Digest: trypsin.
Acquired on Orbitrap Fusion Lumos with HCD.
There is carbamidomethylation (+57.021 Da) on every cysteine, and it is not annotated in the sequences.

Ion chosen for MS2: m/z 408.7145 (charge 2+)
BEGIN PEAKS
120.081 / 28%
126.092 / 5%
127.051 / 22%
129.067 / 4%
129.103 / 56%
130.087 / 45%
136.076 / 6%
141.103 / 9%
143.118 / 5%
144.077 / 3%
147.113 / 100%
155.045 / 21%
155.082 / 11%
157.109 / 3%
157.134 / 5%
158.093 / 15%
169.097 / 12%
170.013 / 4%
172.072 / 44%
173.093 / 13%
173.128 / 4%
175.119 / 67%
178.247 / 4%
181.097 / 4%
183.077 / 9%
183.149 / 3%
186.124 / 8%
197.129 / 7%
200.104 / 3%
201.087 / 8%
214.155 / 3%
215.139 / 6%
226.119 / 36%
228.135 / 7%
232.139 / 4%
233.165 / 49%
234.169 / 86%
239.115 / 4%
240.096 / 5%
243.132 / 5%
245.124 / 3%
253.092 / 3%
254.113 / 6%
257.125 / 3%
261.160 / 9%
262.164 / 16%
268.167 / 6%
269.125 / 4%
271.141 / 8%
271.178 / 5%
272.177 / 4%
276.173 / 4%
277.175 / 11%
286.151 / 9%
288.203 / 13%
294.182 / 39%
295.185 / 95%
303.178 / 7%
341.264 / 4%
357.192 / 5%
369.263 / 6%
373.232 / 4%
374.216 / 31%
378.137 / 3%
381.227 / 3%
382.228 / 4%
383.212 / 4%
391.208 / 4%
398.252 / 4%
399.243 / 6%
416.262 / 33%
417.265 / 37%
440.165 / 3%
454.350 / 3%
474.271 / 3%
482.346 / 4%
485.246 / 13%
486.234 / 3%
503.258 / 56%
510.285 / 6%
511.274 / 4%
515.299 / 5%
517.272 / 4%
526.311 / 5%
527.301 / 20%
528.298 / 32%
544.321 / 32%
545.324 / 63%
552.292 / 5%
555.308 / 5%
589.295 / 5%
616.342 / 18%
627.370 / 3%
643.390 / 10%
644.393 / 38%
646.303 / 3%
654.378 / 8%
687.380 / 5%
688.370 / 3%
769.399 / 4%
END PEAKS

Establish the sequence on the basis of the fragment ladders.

The precursor at m/z 408.7145, charge 2+, has a neutral mass of 815.414 Da.

The y ladder begins at 19.018 (water plus a proton) and is read from the C-terminus:
y1 175.119: +156.101 = R
y2 303.178: +128.059 = Q
y3 374.216: +71.038 = A
y4 503.258: +129.042 = E
y5 616.342: +113.084 = L/I
y6 687.380: +71.038 = A
Beyond the last y ion, up to the whole peptide (MH+): 129.04 = E

The peptide comes out as EAIEAQR, calculated mass 815.414 Da. Caveat: nothing in these steps tells L from I.

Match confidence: very strong, 99%
Assignments: 157.109 y1-H2O | 158.093 y1-NH3 | 173.093 a2 | 175.119 y1 | 183.077 b2-H2O | 201.087 b2 | 286.151 y2-NH3 | 303.178 y2 | 357.192 y3-NH3 | 374.216 y3 | 485.246 y4-H2O | 486.234 y4-NH3 | 503.258 y4 | 616.342 y5 | 687.380 y6